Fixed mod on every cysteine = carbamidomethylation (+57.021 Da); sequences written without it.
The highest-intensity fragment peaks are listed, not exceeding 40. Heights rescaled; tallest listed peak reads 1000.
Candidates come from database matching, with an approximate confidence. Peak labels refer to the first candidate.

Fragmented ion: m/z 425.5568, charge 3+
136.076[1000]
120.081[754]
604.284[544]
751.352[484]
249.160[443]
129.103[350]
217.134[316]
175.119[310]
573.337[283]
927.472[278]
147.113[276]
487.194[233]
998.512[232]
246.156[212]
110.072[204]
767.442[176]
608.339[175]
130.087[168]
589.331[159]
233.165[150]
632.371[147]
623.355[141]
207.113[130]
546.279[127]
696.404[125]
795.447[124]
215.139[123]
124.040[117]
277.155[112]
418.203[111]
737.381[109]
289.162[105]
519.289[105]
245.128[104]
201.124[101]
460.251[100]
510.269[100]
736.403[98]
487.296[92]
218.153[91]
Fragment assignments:
mz,ion
136.076,Imm-Y
249.160,a2
129.103,y1-H2O
927.472,y8
147.113,y1
998.512,y9
110.072,Imm-H
767.442,y7
130.087,y1-NH3
696.404,y6
277.155,b2
201.124,y2-NH3
218.153,y2
Candidates, best first: {"LYACAHDLLAK": "99%"}
Modifications: only the fixed ones | Chemical formula: C57H91N15O16S | Monoisotopic mass: 1273.6489 Da | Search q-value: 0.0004 | Measured neutral mass: 1273.649 Da | Order taken from the database: L1-Y2, H6-L9

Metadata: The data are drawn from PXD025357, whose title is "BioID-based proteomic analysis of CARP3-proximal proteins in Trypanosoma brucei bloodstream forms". The sample under study is from Trypanosoma brucei. The sample: material: cells; time: bloodstream form. Digestion protease: trypsin. The instrument in this experiment was Q Exactive. Multiply charged fragments may be listed at their singly charged m/z, since the data were charge-deconvoluted.